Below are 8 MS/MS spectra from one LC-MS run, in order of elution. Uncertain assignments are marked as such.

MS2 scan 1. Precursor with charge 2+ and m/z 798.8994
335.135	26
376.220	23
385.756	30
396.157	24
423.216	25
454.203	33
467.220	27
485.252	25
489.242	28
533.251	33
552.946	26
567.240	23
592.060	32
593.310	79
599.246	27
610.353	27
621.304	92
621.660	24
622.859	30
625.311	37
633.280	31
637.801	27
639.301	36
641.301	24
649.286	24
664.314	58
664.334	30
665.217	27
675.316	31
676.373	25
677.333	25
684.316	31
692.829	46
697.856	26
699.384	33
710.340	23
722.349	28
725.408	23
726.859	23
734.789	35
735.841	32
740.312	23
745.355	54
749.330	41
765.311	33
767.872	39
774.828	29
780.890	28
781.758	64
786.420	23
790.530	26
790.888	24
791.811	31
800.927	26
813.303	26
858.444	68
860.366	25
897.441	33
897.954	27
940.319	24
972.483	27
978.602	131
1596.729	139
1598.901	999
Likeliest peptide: LVGPEENLQQDQAR
Match confidence: strong
Calculated mass: 1595.7903 Da | Mass error: -3.8 ppm
Marked peaks:
335.135	26	unassigned
376.220	23	unassigned
385.756	30	unassigned
396.157	24	unassigned
423.216	25	unassigned
454.203	33	unassigned
467.220	27	unassigned
485.252	25	unassigned
489.242	28	y4
533.251	33	unassigned
552.946	26	unassigned
567.240	23	unassigned
592.060	32	unassigned
593.310	79	unassigned
599.246	27	unassigned
610.353	27	unassigned
621.304	92	unassigned
621.660	24	unassigned
622.859	30	unassigned
625.311	37	b6
633.280	31	unassigned
637.801	27	unassigned
639.301	36	unassigned
641.301	24	unassigned
649.286	24	unassigned
664.314	58	y11(2+)
664.334	30	unassigned
665.217	27	unassigned
675.316	31	unassigned
676.373	25	unassigned
677.333	25	unassigned
684.316	31	y12-17(2+)
692.829	46	y12(2+)
697.856	26	unassigned
699.384	33	unassigned
710.340	23	unassigned
722.349	28	b7-17
725.408	23	unassigned
726.859	23	unassigned
734.789	35	unassigned
735.841	32	unassigned
740.312	23	unassigned
745.355	54	y6
749.330	41	unassigned
765.311	33	unassigned
767.872	39	unassigned
774.828	29	unassigned
780.890	28	unassigned
781.758	64	unassigned
786.420	23	unassigned
790.530	26	unassigned
790.888	24	unassigned
791.811	31	unassigned
800.927	26	unassigned
813.303	26	unassigned
858.444	68	y7
860.366	25	unassigned
897.441	33	unassigned
897.954	27	unassigned
940.319	24	unassigned
972.483	27	y8
978.602	131	unassigned
1596.729	139	unassigned
1598.901	999	unassigned

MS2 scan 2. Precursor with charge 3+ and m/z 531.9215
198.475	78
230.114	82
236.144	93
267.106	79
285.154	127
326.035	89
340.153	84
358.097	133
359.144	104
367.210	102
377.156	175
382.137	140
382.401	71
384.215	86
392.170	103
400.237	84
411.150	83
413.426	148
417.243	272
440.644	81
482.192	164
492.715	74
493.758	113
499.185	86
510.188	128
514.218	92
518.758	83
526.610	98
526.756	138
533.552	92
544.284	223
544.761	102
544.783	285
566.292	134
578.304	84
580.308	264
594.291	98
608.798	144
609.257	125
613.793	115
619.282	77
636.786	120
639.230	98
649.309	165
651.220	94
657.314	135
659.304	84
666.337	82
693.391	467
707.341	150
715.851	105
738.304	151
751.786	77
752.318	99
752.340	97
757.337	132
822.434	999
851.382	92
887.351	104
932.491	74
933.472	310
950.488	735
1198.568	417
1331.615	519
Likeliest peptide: YVDEHQELYIER
Match confidence: very strong
Calculated mass: 1592.7471 Da | Mass error: -2.8 ppm
Marked peaks:
198.475	78	unassigned
230.114	82	unassigned
236.144	93	unassigned
267.106	79	int EH
285.154	127	unassigned
326.035	89	unassigned
340.153	84	unassigned
358.097	133	unassigned
359.144	104	unassigned
367.210	102	unassigned
377.156	175	unassigned
382.137	140	int DEH
382.401	71	unassigned
384.215	86	unassigned
392.170	103	unassigned
400.237	84	unassigned
411.150	83	unassigned
413.426	148	unassigned
417.243	272	y3
440.644	81	unassigned
482.192	164	unassigned
492.715	74	unassigned
493.758	113	unassigned
499.185	86	unassigned
510.188	128	unassigned
514.218	92	unassigned
518.758	83	unassigned
526.610	98	unassigned
526.756	138	unassigned
533.552	92	unassigned
544.284	223	y8(2+)
544.761	102	unassigned
544.783	285	y8(2+) isotope
566.292	134	unassigned
578.304	84	unassigned
580.308	264	y4
594.291	98	unassigned
608.798	144	y9(2+)
609.257	125	unassigned
613.793	115	unassigned
619.282	77	unassigned
636.786	120	b10-18(2+)
639.230	98	unassigned
649.309	165	unassigned
651.220	94	unassigned
657.314	135	y10-18(2+)
659.304	84	unassigned
666.337	82	unassigned
693.391	467	y5
707.341	150	y11-17(2+)
715.851	105	y11(2+)
738.304	151	unassigned
751.786	77	unassigned
752.318	99	unassigned
752.340	97	unassigned
757.337	132	unassigned
822.434	999	y6
851.382	92	unassigned
887.351	104	unassigned
932.491	74	y7-18
933.472	310	y7-17
950.488	735	y7
1198.568	417	y9-18
1331.615	519	y10

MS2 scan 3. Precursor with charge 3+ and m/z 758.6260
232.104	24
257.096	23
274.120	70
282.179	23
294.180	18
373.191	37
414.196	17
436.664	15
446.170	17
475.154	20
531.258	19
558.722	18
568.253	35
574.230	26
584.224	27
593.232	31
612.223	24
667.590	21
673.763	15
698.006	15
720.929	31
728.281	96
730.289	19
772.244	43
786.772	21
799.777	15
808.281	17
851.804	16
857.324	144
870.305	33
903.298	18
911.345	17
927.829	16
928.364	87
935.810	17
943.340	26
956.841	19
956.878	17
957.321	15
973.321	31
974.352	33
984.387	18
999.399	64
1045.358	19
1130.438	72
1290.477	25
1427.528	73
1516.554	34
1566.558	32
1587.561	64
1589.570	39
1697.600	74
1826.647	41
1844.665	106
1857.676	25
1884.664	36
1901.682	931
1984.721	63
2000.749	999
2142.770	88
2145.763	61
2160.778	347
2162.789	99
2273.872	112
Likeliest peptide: LC(+57.02)VGEQC(+57.02)HC(+57.02)MAAEC(+57.02)C(+57.02)NFK
Match confidence: very strong
Calculated mass: 2272.8614 Da | Mass error: -2.3 ppm
Marked peaks:
232.104	24	unassigned
257.096	23	unassigned
274.120	70	b2
282.179	23	unassigned
294.180	18	y2
373.191	37	b3
414.196	17	int VGEQ
436.664	15	unassigned
446.170	17	int C(+57.02)VGE
475.154	20	unassigned
531.258	19	unassigned
558.722	18	unassigned
568.253	35	y4
574.230	26	unassigned
584.224	27	unassigned
593.232	31	unassigned
612.223	24	unassigned
667.590	21	y16(3+)
673.763	15	b11(2+)
698.006	15	unassigned
720.929	31	y17(3+)
728.281	96	y5
730.289	19	unassigned
772.244	43	unassigned
786.772	21	unassigned
799.777	15	unassigned
808.281	17	unassigned
851.804	16	unassigned
857.324	144	y6
870.305	33	unassigned
903.298	18	unassigned
911.345	17	y7-17
927.829	16	unassigned
928.364	87	y7
935.810	17	unassigned
943.340	26	unassigned
956.841	19	unassigned
956.878	17	unassigned
957.321	15	unassigned
973.321	31	unassigned
974.352	33	unassigned
984.387	18	unassigned
999.399	64	y8
1045.358	19	unassigned
1130.438	72	y9
1290.477	25	y10
1427.528	73	y11
1516.554	34	unassigned
1566.558	32	unassigned
1587.561	64	y12
1589.570	39	unassigned
1697.600	74	y13-18
1826.647	41	y14-18
1844.665	106	y14
1857.676	25	unassigned
1884.664	36	y15-17
1901.682	931	y15
1984.721	63	unassigned
2000.749	999	y16
2142.770	88	y17-18
2145.763	61	unassigned
2160.778	347	y17
2162.789	99	unassigned
2273.872	112	prec

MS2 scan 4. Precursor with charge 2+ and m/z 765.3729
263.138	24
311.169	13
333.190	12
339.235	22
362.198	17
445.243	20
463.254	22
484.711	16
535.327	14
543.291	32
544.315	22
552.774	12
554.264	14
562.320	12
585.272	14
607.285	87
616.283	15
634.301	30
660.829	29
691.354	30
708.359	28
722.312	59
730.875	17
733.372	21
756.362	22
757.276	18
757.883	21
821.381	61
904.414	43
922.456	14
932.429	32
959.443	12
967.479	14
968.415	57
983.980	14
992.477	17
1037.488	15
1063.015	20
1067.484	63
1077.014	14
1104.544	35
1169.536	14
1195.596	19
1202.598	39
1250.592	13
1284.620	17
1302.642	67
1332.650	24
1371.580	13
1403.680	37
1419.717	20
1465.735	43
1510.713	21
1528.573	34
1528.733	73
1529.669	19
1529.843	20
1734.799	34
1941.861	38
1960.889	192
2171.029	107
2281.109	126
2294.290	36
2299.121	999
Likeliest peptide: YVVTVM(+15.99)VDPM(+15.99)STR
Match confidence: very strong
Calculated mass: 1528.7266 Da | Mass error: +3.1 ppm
Marked peaks:
263.138	24	b2
311.169	13	unassigned
333.190	12	unassigned
339.235	22	unassigned
362.198	17	unassigned
445.243	20	b4-18
463.254	22	b4
484.711	16	y8(2+)
535.327	14	unassigned
543.291	32	y5-64
544.315	22	b5-18
552.774	12	unassigned
554.264	14	unassigned
562.320	12	b5
585.272	14	unassigned
607.285	87	y5
616.283	15	unassigned
634.301	30	y11(2+)
660.829	29	unassigned
691.354	30	unassigned
708.359	28	unassigned
722.312	59	y6
730.875	17	unassigned
733.372	21	prec-64(2+)
756.362	22	prec-18(2+)
757.276	18	unassigned
757.883	21	unassigned
821.381	61	y7
904.414	43	y8-64
922.456	14	unassigned
932.429	32	unassigned
959.443	12	unassigned
967.479	14	unassigned
968.415	57	y8
983.980	14	unassigned
992.477	17	unassigned
1037.488	15	unassigned
1063.015	20	unassigned
1067.484	63	y9
1077.014	14	unassigned
1104.544	35	unassigned
1169.536	14	unassigned
1195.596	19	unassigned
1202.598	39	unassigned
1250.592	13	unassigned
1284.620	17	unassigned
1302.642	67	unassigned
1332.650	24	unassigned
1371.580	13	unassigned
1403.680	37	unassigned
1419.717	20	unassigned
1465.735	43	unassigned
1510.713	21	unassigned
1528.573	34	unassigned
1528.733	73	unassigned
1529.669	19	unassigned
1529.843	20	unassigned
1734.799	34	unassigned
1941.861	38	unassigned
1960.889	192	unassigned
2171.029	107	unassigned
2281.109	126	unassigned
2294.290	36	unassigned
2299.121	999	unassigned

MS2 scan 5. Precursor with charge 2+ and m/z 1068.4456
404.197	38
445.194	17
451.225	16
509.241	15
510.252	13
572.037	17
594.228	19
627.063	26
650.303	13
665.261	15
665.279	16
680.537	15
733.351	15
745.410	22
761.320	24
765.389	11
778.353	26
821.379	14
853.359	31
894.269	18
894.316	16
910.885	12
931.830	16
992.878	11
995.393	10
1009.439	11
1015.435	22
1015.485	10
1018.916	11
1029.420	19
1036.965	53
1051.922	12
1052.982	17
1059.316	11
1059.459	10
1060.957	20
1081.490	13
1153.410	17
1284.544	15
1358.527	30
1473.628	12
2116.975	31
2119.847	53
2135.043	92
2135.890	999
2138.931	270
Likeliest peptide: VC(+57.02)GYNALGDGNYSDM(+15.99)VPC(+57.02)K
Match confidence: strong
Calculated mass: 2134.8758 Da | Mass error: +0.4 ppm
Marked peaks:
404.197	38	y3
445.194	17	unassigned
451.225	16	unassigned
509.241	15	unassigned
510.252	13	unassigned
572.037	17	unassigned
594.228	19	b5
627.063	26	unassigned
650.303	13	y5
665.261	15	unassigned
665.279	16	b6
680.537	15	unassigned
733.351	15	unassigned
745.410	22	unassigned
761.320	24	b7-17
765.389	11	unassigned
778.353	26	b7
821.379	14	unassigned
853.359	31	unassigned
894.269	18	unassigned
894.316	16	unassigned
910.885	12	unassigned
931.830	16	unassigned
992.878	11	unassigned
995.393	10	unassigned
1009.439	11	unassigned
1015.435	22	y8
1015.485	10	unassigned
1018.916	11	y18(2+)
1029.420	19	unassigned
1036.965	53	unassigned
1051.922	12	unassigned
1052.982	17	unassigned
1059.316	11	unassigned
1059.459	10	prec-18(2+)
1060.957	20	unassigned
1081.490	13	unassigned
1153.410	17	unassigned
1284.544	15	b12
1358.527	30	y12
1473.628	12	unassigned
2116.975	31	unassigned
2119.847	53	unassigned
2135.043	92	unassigned
2135.890	999	prec
2138.931	270	unassigned

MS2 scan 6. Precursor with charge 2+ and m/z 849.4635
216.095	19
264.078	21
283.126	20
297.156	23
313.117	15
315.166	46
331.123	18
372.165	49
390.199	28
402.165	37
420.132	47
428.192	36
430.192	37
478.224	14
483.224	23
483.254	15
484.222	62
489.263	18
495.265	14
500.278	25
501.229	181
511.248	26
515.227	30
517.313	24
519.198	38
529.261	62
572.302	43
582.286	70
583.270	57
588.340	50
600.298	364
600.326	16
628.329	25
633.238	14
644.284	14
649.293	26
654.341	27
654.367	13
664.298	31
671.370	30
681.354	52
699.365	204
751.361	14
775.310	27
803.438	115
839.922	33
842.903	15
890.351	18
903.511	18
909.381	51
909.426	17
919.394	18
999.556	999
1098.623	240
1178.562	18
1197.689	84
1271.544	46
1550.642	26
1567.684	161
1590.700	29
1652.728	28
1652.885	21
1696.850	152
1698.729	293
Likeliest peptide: AVDSQVVPVSQATAAVR
Match confidence: strong
Calculated mass: 1696.9108 Da | Mass error: +1.0 ppm
Marked peaks:
216.095	19	unassigned
264.078	21	unassigned
283.126	20	unassigned
297.156	23	int SQV-18
313.117	15	unassigned
315.166	46	int SQV
331.123	18	int DSQ
372.165	49	unassigned
390.199	28	unassigned
402.165	37	unassigned
420.132	47	unassigned
428.192	36	unassigned
430.192	37	int VDSQ
478.224	14	unassigned
483.224	23	b5-18
483.254	15	int PVSQA
484.222	62	unassigned
489.263	18	unassigned
495.265	14	unassigned
500.278	25	y10(2+)
501.229	181	b5
511.248	26	unassigned
515.227	30	unassigned
517.313	24	y5
519.198	38	unassigned
529.261	62	unassigned
572.302	43	a6
582.286	70	b6-18
583.270	57	b6-17
588.340	50	y6
600.298	364	b6
600.326	16	unassigned
628.329	25	unassigned
633.238	14	unassigned
644.284	14	unassigned
649.293	26	unassigned
654.341	27	unassigned
654.367	13	y13-18(2+)
664.298	31	unassigned
671.370	30	a7
681.354	52	b7-18
699.365	204	b7
751.361	14	unassigned
775.310	27	unassigned
803.438	115	y8
839.922	33	unassigned
842.903	15	unassigned
890.351	18	unassigned
903.511	18	unassigned
909.381	51	unassigned
909.426	17	unassigned
919.394	18	unassigned
999.556	999	y10
1098.623	240	y11
1178.562	18	unassigned
1197.689	84	y12
1271.544	46	unassigned
1550.642	26	unassigned
1567.684	161	unassigned
1590.700	29	unassigned
1652.728	28	unassigned
1652.885	21	unassigned
1696.850	152	unassigned
1698.729	293	unassigned

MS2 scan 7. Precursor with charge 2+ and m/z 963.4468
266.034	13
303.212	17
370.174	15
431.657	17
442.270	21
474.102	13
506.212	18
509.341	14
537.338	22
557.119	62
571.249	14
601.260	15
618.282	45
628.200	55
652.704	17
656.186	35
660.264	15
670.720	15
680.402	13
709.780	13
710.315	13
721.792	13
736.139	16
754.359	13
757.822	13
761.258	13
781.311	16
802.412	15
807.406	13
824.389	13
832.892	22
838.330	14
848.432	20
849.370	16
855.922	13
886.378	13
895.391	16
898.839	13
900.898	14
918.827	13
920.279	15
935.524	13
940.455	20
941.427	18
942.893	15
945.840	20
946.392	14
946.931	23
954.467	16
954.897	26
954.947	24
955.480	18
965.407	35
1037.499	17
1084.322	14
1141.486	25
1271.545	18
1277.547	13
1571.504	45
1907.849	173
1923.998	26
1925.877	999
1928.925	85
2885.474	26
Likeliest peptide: FNLNEPFEETTADDRK
Match confidence: weak
Marked peaks:
266.034	13	unassigned
303.212	17	y2
370.174	15	unassigned
431.657	17	unassigned
442.270	21	unassigned
474.102	13	unassigned
506.212	18	unassigned
509.341	14	unassigned
537.338	22	unassigned
557.119	62	unassigned
571.249	14	unassigned
601.260	15	b5-17
618.282	45	b5
628.200	55	unassigned
652.704	17	unassigned
656.186	35	unassigned
660.264	15	unassigned
670.720	15	unassigned
680.402	13	unassigned
709.780	13	unassigned
710.315	13	y12-18(2+)
721.792	13	unassigned
736.139	16	unassigned
754.359	13	unassigned
757.822	13	unassigned
761.258	13	unassigned
781.311	16	unassigned
802.412	15	unassigned
807.406	13	unassigned
824.389	13	y14-17(2+)
832.892	22	y14(2+)
838.330	14	unassigned
848.432	20	unassigned
849.370	16	unassigned
855.922	13	unassigned
886.378	13	unassigned
895.391	16	unassigned
898.839	13	unassigned
900.898	14	unassigned
918.827	13	unassigned
920.279	15	unassigned
935.524	13	unassigned
940.455	20	unassigned
941.427	18	unassigned
942.893	15	unassigned
945.840	20	unassigned
946.392	14	unassigned
946.931	23	unassigned
954.467	16	unassigned
954.897	26	unassigned
954.947	24	prec-17(2+)
955.480	18	unassigned
965.407	35	unassigned
1037.499	17	unassigned
1084.322	14	unassigned
1141.486	25	unassigned
1271.545	18	unassigned
1277.547	13	unassigned
1571.504	45	unassigned
1907.849	173	unassigned
1923.998	26	unassigned
1925.877	999	prec
1928.925	85	unassigned
2885.474	26	unassigned

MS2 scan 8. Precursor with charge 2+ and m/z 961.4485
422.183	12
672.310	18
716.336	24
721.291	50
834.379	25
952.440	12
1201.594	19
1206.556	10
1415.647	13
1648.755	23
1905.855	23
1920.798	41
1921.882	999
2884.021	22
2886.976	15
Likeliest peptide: SSVSFAHSWVLPSDSC(+57.02)R
Match confidence: strong
Calculated mass: 1920.8788 Da | Mass error: +1.9 ppm
Marked peaks:
422.183	12	y3
672.310	18	y11(2+)
716.336	24	b7
721.291	50	y6
834.379	25	y7
952.440	12	prec-18(2+)
1201.594	19	b11
1206.556	10	y10
1415.647	13	unassigned
1648.755	23	y14
1905.855	23	unassigned
1920.798	41	unassigned
1921.882	999	prec
2884.021	22	unassigned
2886.976	15	unassigned

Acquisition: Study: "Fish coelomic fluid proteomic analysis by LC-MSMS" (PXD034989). Proteolysis: trypsin. Instrument: timsTOF Pro.